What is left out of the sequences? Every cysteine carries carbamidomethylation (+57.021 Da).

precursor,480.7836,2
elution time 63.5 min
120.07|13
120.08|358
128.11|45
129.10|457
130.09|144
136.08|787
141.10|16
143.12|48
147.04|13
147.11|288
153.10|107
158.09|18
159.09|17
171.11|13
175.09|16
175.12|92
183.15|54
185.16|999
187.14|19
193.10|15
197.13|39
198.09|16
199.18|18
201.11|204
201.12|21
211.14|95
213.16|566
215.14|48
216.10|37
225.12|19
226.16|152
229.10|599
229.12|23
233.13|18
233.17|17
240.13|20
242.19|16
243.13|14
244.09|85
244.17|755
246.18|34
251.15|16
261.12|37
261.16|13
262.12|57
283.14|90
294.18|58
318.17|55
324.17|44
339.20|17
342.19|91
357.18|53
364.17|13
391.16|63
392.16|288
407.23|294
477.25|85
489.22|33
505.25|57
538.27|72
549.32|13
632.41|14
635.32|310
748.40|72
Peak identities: 147.11 is y1 +K | 244.17 is y2 +P | 407.23 is y3 +Y | 538.27 is y4 +M | 635.32 is y5 +P | 318.17 is y5++ | 748.40 is y6 +I | 213.16 is b2 +IV | 129.10 is y1-H2O | 130.09 is y1-NH3 | 226.16 is y2-H2O | 261.12 is y4-NH3++ | 185.16 is a2 | 183.15 is int. IP-CO | 201.11 is int. PM-CO | 211.14 is int. IP | 229.10 is int. PM | 342.19 is int. IPM | 392.16 is int. PMY | 489.22 is int. PMYP | 505.25 is int. IPMY | 136.08 is immonium Y
Possible identities: {"IVIPMYPK": "99%"}
PTMs: none; Formula: C47H77N9O10S; Explained intensity: 79%; Cleavages seen: 6 of 7; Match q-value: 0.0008; Source protein: Uncharacterized protein (TDE_2751, Q73J25); Protein positions: 392-399; Taxon: Treponema denticola; Neutral mass: 959.553 Da; Order not fixed by the main ion series: I1-V2

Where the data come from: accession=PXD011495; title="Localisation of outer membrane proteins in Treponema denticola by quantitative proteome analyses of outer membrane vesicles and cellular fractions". The sample is from Treponema denticola ATCC 35405. The digesting enzyme was trypsin. Analysis was carried out on Q Exactive.